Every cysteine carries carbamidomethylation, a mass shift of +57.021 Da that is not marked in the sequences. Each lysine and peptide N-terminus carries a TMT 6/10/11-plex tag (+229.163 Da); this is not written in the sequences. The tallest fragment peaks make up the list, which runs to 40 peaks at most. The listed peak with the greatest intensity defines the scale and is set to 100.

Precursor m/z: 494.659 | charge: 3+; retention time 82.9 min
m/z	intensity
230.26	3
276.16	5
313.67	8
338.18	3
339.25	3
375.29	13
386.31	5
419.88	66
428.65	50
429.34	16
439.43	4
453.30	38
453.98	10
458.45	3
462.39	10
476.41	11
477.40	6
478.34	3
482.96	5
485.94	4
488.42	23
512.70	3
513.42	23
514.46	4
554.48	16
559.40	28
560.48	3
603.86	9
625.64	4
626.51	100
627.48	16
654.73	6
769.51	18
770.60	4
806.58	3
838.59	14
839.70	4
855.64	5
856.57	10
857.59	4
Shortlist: {"ALVIPTVAIVTR": 0.99}
Molecular formula: C66[13C]4H125N16[15N]O17; Intensity explained: 81%
Fragment ions: 276.16 y_2+, 375.29 y_3+, 488.42 y_4+, 559.40 y_5+, 856.57 y_8+, 428.65 y_8++, 513.42 b_3+, 626.51 b_4+, 462.39 b_7++, 554.48 b_9++, 603.86 b_10++, 838.59 y_8-H2O+, 419.88 y_8-H2O++, 476.41 y_9-H2O++, 806.58 b_6-H2O+, 453.30 b_7-H2O++, 386.31 a_2+, 514.46 b_3+ iso1, 560.48 y_5+ iso1, 627.48 b_4+ iso1, 839.70 y_8-H2O+ iso1, 857.59 y_8+ iso1

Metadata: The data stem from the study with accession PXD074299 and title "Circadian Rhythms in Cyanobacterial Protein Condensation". organism=Synechococcus elongatus PCC 7942 = FACHB-805. Sample conditions: strain: PCC 7942; time: dusk; extract: soluble supernatant fraction. Proteins were proteolysed with trypsin. Instrument: Orbitrap Fusion Lumos; fragmentation: CID. MS2 resolution: low (0.5 m/z tolerance).